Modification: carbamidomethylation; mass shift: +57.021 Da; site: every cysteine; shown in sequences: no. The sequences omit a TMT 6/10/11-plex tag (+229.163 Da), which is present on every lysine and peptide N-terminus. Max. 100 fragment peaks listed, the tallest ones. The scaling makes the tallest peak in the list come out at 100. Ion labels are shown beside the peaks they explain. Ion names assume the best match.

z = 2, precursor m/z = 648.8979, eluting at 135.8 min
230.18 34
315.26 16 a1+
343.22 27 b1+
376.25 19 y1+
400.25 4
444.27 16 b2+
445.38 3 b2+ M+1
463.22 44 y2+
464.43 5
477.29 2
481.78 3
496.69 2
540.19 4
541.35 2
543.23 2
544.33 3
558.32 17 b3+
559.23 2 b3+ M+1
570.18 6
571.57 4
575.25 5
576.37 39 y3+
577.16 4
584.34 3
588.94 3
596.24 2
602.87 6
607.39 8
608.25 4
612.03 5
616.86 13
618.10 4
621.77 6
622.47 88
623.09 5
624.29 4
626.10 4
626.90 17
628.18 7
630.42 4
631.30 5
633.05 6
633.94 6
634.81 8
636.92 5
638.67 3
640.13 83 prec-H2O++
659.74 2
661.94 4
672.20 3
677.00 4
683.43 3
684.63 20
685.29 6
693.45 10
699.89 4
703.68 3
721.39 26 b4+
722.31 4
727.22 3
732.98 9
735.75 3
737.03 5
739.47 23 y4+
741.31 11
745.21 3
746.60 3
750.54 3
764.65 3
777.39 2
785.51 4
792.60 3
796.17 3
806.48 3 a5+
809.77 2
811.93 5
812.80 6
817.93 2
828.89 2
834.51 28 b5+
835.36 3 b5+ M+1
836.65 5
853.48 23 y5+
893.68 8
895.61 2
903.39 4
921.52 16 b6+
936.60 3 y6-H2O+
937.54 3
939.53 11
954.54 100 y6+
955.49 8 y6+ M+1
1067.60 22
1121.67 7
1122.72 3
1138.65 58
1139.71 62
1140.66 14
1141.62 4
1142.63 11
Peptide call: ITNYLSK 0.99
PTMs: only the fixed ones | Elemental formula: C54[13C]8H103N11[15N]2O16 | Theoretical neutral mass: 1295.7855 Da | Backbone bonds with an ion: 6 of 6 | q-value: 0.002 | Organism: Rattus norvegicus | Residues whose order the peaks leave open: none

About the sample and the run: The origin of the sample is Rattus norvegicus. Experimental condition: strain: Han Wistar (RjHan:WI); time: 12 weeks on diet; diet: CDAA and CSAA animals mixed in one TMT plex. Digestion protease: trypsin. Mass spectrometer Orbitrap Fusion Lumos, fragmentation CID. Fragments were measured at unit resolution, so match them within 0.5 m/z.